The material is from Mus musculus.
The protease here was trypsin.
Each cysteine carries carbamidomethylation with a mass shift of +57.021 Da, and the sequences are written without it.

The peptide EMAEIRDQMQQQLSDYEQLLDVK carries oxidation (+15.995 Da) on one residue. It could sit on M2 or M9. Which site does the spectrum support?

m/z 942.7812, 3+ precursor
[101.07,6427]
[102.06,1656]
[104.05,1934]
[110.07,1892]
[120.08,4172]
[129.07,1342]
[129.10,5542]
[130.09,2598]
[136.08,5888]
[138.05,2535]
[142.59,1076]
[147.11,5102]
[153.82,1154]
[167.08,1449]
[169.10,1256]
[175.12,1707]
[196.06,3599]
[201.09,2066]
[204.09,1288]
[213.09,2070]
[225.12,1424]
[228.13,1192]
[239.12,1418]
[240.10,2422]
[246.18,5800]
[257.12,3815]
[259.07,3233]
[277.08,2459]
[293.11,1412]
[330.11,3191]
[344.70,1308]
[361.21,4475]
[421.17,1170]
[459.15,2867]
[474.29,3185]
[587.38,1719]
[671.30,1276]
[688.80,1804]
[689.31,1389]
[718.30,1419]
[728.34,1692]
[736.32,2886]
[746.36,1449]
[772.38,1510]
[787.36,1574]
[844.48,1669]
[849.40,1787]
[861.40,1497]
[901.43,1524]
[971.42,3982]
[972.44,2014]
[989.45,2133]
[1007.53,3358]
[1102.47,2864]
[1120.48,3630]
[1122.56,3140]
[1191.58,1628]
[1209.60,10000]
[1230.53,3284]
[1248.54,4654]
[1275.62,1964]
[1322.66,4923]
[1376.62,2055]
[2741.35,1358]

Checked against b2 at 277.08, b8 at 989.45 and y21^2 at 1275.62: M2 fits, no fit for M9. The modification is placed on M2, which gives EM[Oxidation]AEIRDQMQQQLSDYEQLLDVK.

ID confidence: almost certain
Fragment matches:
mz,ion
101.07,immonium Q
102.06,a1
104.05,immonium M
129.10,y1-H2O
130.09,y1-NH3
136.08,immonium Y
147.11,y1
201.09,int. AE
213.09,b2-CH4SO
246.18,y2
257.12,int. QQ
259.07,b2-H2O
277.08,b2
293.11,int. YE
330.11,b3-H2O
361.21,y3
459.15,b4-H2O
474.29,y4
587.38,y5
688.80,b11^2
728.34,b6-H2O
746.36,b6
844.48,y7
971.42,b8-H2O
989.45,b8
1007.53,y8
1102.47,b9-H2O
1120.48,b9
1122.56,y9
1191.58,y10-H2O
1209.60,y10
1230.53,b10-H2O
1248.54,b10
1275.62,y21^2
1322.66,y11
1376.62,b11